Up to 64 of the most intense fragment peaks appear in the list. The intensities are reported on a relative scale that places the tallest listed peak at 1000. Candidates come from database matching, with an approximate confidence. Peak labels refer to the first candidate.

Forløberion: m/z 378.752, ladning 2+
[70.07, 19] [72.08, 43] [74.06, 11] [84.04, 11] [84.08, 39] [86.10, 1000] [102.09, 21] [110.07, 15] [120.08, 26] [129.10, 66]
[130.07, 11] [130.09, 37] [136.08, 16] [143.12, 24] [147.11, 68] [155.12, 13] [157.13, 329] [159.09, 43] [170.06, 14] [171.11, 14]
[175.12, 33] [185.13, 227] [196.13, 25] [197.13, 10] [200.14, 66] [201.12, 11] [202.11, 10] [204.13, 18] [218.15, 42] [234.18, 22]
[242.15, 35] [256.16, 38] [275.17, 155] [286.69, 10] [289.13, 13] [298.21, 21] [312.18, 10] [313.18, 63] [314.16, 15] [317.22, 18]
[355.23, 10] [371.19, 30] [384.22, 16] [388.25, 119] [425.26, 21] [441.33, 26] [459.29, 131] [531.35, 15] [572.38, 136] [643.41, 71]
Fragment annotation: 84.08 K-NH3 immonium, 86.10 L/I immonium, 129.10 y1-H2O, 130.09 y1-NH3, 143.12 internal IG-CO, 147.11 y1, 157.13 a2, 171.11 internal IG, 185.13 b2, 200.14 y2-H2O, 201.12 y2-NH3, 218.15 y2, 242.15 internal AIG, 256.16 internal ALA, 275.17 y3, 286.69 y6 2+, 298.21 b3, 313.18 internal AIGA, 355.23 internal LAIG, 388.25 y4, 459.29 y5, 572.38 y6, 643.41 y7
Suggested sequence: LALAIGAK
Probability: 99%
Also possible: nothing close
Monoisotopic mass: 755.4905 Da | Intensity explained: 84% | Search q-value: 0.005 | From protein: Multifunctional protein CAD (CAD, P27708) | Observed mass: 755.489 Da | Termini: one end was not made by the enzyme | Residues the ladder does not order: none

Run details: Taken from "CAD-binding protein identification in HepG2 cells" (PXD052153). The origin of the sample is Homo sapiens. Sample details: strain: HepG2; material: cell lysate; genotype: stable expression of FLAG-tagged CAD; treatment: pull-down with bait FLAG-CAD; extract: anti-FLAG M2 affinity purification, on-bead tryptic digest. The proteins underwent trypsin digestion. MS2 spectra: HCD, acquired on Q Exactive.